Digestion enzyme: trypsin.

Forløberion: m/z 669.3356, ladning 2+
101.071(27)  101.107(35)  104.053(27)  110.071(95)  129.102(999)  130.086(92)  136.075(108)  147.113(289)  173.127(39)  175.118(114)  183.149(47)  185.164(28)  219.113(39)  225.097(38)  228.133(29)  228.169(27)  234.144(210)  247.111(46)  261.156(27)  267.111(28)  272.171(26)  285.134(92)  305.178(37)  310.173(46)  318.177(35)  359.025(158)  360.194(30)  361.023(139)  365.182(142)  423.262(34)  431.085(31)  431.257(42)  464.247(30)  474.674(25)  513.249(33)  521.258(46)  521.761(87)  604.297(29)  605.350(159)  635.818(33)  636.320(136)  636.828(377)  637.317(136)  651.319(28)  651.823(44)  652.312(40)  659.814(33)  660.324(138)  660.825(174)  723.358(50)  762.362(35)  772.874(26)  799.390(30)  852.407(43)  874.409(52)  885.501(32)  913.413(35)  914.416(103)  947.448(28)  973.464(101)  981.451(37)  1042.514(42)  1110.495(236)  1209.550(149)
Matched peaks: 147.11 is y1+ +K, 234.14 is y2+ +S, 365.18 is y3+ +M, 464.25 is y4+ +V, 723.36 is y7+ +STA, 852.41 is y8+ +E, 981.45 is y9+ +E, 1110.50 is y10+ +E, 1209.55 is y11+ +V, 228.17 is b2+ +KV, 874.41 is b8+, 973.46 is b9+ +V, 129.10 is y1-H2O+, 130.09 is y1-NH3+, 101.11 is a1+, 660.32 is prec-H2O++, 660.83 is prec-NH3++, 104.05 is immonium M
Best match: KVEEESTAVMSK
Estimated confidence: 99%
Modified residues: none
Chemical formula: C55H96N14O22S
Share of listed intensity explained: 50%
Bond coverage: 9 of 11
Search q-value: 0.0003
Observed mass: 1336.657 Da